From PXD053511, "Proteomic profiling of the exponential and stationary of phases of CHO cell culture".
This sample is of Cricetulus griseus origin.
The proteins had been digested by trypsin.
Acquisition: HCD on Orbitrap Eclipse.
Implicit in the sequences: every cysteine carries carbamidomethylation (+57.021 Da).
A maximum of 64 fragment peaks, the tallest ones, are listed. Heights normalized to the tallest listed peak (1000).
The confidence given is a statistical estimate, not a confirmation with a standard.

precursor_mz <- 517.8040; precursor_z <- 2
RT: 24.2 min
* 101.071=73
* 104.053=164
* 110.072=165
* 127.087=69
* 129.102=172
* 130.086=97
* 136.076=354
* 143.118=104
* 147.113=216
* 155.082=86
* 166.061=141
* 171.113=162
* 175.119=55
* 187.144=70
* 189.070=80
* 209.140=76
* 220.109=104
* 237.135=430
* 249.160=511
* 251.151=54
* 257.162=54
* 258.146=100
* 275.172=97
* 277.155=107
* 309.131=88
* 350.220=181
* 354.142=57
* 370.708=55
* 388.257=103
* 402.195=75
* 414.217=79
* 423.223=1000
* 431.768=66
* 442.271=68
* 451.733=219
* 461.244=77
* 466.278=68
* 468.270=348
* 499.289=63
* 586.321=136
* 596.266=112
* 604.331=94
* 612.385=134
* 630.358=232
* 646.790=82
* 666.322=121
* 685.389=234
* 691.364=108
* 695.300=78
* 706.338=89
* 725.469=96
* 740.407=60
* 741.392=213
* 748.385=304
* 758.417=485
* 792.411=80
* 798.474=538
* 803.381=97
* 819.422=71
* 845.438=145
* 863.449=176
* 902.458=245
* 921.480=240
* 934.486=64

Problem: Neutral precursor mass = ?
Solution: 1033.593 Da = 2 × (m/z − 1.00728).

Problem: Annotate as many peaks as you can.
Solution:
110.072 immonium H
129.102 y1-H2O
130.086 y1-NH3
147.113 y1
209.140 a2
237.135 b2
350.220 b3
442.271 y4
468.270 y9^2
499.289 y5
586.321 y6
685.389 y7
798.474 y8

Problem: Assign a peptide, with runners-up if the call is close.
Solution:
  VHLVSGPPTK: near certain
Looks chimeric with: MGPGSSELQK (2+, m/z 517.25): b2 189.070, y2 275.172, y3 388.257, y5 604.331, y6 691.364, y7 748.385, y8 845.438, y9 902.458